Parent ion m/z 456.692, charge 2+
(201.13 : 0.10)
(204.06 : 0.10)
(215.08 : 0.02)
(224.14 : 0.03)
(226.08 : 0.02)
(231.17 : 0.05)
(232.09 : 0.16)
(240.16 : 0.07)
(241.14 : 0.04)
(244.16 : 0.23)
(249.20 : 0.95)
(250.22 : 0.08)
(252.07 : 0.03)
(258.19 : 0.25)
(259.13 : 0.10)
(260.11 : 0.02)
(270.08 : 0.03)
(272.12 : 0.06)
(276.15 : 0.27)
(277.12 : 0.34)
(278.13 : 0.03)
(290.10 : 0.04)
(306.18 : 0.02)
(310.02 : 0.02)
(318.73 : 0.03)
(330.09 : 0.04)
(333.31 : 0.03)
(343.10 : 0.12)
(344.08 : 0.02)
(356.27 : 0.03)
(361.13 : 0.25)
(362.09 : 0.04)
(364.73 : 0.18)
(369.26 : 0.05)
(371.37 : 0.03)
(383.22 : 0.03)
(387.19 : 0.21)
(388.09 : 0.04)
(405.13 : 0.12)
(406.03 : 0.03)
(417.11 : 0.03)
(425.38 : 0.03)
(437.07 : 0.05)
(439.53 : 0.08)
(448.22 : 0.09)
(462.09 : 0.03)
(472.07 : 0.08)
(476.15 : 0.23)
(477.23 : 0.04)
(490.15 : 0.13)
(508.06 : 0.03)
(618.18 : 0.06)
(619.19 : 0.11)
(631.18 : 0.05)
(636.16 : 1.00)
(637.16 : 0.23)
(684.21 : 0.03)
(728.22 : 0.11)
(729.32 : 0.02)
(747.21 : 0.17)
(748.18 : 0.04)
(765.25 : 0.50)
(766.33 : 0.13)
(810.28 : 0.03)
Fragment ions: 249.20 a2; 276.15 y2; 277.12 b2; 387.19 y3-H2O; 405.13 y3; 406.03 y3 M+1; 437.07 b3; 476.15 y4; 477.23 y4 M+1; 490.15 b4-H2O; 508.06 b4; 618.18 y5-H2O; 619.19 b5-H2O or y5-NH3; 636.16 y5; 747.21 y6-H2O; 765.25 y6; 766.33 y6 M+1
Top hit: FEC[Carbamidomethyl]AEEK 99%
PTMs: carbamidomethylation on C3; Elemental formula: C38H57N9O15S; Calculated mass: 911.3695 Da; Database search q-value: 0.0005; Protein match: Putative phosphoesterase YjcG (yjcG, O31629); Protein positions: 41-47; Organism: Bacillus subtilis; Specificity: one end was not made by the enzyme; Stretches of unproven order: E6-K7

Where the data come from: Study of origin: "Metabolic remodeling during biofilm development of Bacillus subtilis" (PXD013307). organism=Bacillus subtilis subsp. subtilis NCIB 3610 = ATCC 6051 = DSM 10. Time-resolved study of metabolic remodeling during pellicle biofilm development in Bacillus subtilis, combining metabolomics, transcriptomics and proteomics. Biofilm cells were sampled at time points from 8 to 32 hours of growth; these runs are proteomic analyses of late biofilm time points. Experimental condition: strain: NCIB 3610; material: pellicle biofilm cells; time: 32 h. The protease here was trypsin. Fragmentation | HCD. Fragments were measured at unit resolution, so match them within 0.5 m/z.